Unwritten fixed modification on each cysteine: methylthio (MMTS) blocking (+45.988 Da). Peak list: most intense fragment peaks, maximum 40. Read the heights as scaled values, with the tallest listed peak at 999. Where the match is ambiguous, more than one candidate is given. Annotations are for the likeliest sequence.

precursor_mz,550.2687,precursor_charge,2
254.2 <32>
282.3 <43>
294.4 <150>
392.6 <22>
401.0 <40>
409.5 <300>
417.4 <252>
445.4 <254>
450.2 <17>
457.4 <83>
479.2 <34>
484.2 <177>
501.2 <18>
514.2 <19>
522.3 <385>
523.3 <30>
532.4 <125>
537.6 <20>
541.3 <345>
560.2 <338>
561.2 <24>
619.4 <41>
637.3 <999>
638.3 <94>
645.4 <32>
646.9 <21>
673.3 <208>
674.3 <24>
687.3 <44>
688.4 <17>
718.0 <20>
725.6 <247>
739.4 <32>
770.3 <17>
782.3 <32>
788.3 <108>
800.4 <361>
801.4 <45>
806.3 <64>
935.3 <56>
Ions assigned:
294.4: y2 +FK
522.3: y4 +LD
637.3: y5 +D
800.4: y6 +Y
401.0: y6²⁺
457.4: y7²⁺ +L
806.3: b7
619.4: y5-H2O
782.3: y6-H2O
445.4: b4-H2O
560.2: b5-H2O
673.3: b6-H2O
788.3: b7-H2O
935.3: b8-H2O
541.3: prec-H2O²⁺
523.3: y4+i
561.2: b5-H2O+i
638.3: y5+i
674.3: b6-H2O+i
801.4: y6+i
Putative peptide: EGLYDLDFK - 99%
Mods: none; Precursor mass error: -0.4 ppm; Share of listed intensity explained: 71%; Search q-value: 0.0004; Protein: Enolase (BEMITA_LOCUS13484, A0A7S5HG60); Neutral mass: 1098.523 Da; Stretches of unproven order: E1-G2, L6-D7, F8-K9

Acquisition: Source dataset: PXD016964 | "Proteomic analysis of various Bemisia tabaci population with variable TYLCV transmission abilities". The sample was obtained from Bemisia tabaci. Experimental condition: material: whole adult insects; medium: cotton seedlings. Peptides were produced with trypsin as the protease. Measurements were performed with LTQ Orbitrap Velos as the instrument. Fragment masses are of low resolution, good to about 0.5 m/z.